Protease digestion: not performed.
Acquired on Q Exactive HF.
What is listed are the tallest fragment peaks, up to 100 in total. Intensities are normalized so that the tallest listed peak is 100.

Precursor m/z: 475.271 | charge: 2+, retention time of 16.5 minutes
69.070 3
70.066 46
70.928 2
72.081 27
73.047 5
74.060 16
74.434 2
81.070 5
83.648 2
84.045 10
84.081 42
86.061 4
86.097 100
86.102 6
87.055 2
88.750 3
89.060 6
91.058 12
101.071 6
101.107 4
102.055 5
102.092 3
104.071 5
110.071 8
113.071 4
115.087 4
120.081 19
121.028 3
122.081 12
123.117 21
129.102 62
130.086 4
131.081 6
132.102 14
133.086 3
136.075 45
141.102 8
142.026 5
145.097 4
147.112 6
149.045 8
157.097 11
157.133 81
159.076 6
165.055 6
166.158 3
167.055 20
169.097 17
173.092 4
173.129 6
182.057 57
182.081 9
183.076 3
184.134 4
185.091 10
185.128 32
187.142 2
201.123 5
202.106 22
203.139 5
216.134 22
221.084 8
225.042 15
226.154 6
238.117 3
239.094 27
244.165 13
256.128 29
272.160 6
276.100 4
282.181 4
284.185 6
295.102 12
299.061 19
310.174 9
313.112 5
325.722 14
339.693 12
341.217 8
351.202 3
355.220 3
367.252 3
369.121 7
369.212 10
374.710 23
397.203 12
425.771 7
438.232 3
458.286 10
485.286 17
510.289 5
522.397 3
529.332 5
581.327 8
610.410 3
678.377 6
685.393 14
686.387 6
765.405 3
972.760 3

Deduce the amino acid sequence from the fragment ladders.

With m/z 475.271 and charge 2+, the precursor has a neutral mass of 948.527 Da.

With water plus a proton (19.018) as the starting point, the y ladder from the C-terminus reads:
y1 182.081: +163.063 = Y
y2 310.174: +128.093 = K
y3 397.203: +87.029 = S
y4 510.289: +113.086 = L/I
y5 581.327: +71.038 = A
y6 678.377: +97.050 = P
y7 765.405: +87.028 = S
How far from the last y ion to MH+? 184.13 = possibly A + L/I (order not shown)

Beginning at a proton (1.007), read the b ions from the N-terminus:
b2 185.128: +184.121 = possibly A + L/I (order not shown)
b3 272.160: +87.032 = S
b4 369.212: +97.052 = P

Result: <gap 184.121>SPALSKY, incomplete where a mass is shown. Leu and Ile weigh the same, so both are written L.

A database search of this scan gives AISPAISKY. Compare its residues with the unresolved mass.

AI accounts for the 184.121 gap (calc. 184.121).
Whole peptide: calculated 948.528 Da, measured 948.527.

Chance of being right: 99%
Annotation:
- 70.066: imm(P)
- 84.081: imm(K-NH3)
- 86.097: imm(L/I)
- 101.107: imm(K)
- 136.075: imm(Y)
- 157.133: a2
- 182.081: y1
- 185.128: b2
- 238.117: int. SPA-H2O
- 244.165: a3
- 256.128: int. SPA
- 272.160: b3
- 282.181: int. PAI
- 310.174: y2
- 339.693: y6^2+
- 341.217: a4
- 351.202: b4-H2O
- 369.212: b4
- 397.203: y3
- 510.289: y4
- 581.327: y5
- 678.377: y6
- 765.405: y7